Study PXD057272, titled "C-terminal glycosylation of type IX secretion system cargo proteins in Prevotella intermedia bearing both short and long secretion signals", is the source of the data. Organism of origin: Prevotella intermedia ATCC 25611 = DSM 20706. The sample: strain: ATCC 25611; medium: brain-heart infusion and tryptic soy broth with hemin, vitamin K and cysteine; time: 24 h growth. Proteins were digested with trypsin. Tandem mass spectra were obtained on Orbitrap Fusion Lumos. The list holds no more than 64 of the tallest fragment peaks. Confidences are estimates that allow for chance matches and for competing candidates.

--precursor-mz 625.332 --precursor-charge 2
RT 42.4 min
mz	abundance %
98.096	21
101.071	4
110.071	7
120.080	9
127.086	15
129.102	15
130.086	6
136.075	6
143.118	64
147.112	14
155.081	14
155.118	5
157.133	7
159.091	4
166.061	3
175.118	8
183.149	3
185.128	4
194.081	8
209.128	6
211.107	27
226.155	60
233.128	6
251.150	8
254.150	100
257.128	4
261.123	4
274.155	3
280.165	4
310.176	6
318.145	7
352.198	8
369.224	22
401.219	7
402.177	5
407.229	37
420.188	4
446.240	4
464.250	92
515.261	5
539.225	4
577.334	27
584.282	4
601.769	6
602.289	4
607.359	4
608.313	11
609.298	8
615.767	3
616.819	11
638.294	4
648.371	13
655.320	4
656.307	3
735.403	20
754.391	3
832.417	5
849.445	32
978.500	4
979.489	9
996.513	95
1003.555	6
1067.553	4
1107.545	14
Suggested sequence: [Delta:H(2)C(2)]-VQFNSAIGPYK [0.90]
Modifications: an acetaldehyde adduct on the N-terminus; Calculated monoisotopic mass: 1248.6503 Da; Share of listed intensity explained: 74%; Bonds covered: 9 of 10; Observed mass: 1248.649 Da; Order taken from the database: V1-Q2
Peak labels: 254.150 b2, 996.513 y9, 464.250 y4, 226.155 a2, 407.229 y3, 849.445 y8, 577.334 y5, 98.096 a1, 735.403 y7, 127.086 internal-GP-CO, 129.102 y1-H2O, 1107.545 y10-NH3, 155.081 internal-GP, 147.112 y1, 648.371 y6, 616.819 precursor-NH3++, 120.080 immonium F, 979.489 y9-NH3, 157.133 internal-AI-CO, 401.219 b3, 318.145 internal-GPY, 136.075 immonium Y, 310.176 y2, 130.086 y1-NH3, 233.128 internal-PY-CO, 832.417 y8-NH3, 515.261 b4, 584.282 b5-H2O, 261.123 internal-PY, 446.240 y4-H2O, 185.128 internal-AI, 655.320 b6-H2O, 602.289 b5, 420.188 internal-FNSA, 978.500 y9-H2O, 101.071 immonium Q, 656.307 b6-NH3